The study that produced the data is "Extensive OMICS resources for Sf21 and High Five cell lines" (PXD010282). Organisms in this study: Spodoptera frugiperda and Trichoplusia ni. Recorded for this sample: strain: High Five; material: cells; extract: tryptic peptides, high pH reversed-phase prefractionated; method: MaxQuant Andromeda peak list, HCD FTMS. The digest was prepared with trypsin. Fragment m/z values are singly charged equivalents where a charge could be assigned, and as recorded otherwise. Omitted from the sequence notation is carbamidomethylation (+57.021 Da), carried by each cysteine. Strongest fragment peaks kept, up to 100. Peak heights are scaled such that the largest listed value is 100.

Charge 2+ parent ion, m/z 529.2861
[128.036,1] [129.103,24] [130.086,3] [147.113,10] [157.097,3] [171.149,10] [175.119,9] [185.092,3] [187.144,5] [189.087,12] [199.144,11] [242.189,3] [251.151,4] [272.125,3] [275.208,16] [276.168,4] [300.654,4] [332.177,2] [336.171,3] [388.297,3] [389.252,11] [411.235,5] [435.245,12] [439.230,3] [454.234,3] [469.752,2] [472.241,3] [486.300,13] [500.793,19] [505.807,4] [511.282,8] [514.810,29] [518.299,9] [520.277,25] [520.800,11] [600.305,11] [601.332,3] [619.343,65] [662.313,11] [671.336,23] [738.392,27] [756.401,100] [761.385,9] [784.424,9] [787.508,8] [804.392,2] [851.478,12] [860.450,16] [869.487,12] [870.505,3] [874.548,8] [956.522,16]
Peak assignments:
175.119  y1+ +R
276.168  y2+ +T
389.252  y3+ +I
518.299  y4+ +E
619.343  y5+ +T
756.401  y6+ +H
869.487  y7+ +L
435.245  y7++
956.522  y8+ +S
189.087  b2+ +TS
439.230  b4+ +LH
601.332  y5-H2O+
738.392  y6-H2O+
851.478  y7-H2O+
469.752  y8-H2O++
411.235  a4+
520.277  parent-H2O++
251.151  internal-LH
Candidates:
#1 TSLHTEITR [very strong, 99%]
Modifications: none; Elemental formula: C44H76N14O16; Calculated mass: 1056.5564 Da; Precursor mass error: +1.2 ppm; Bond coverage: 8 of 8; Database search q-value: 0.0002; Order not fixed by the main ion series: none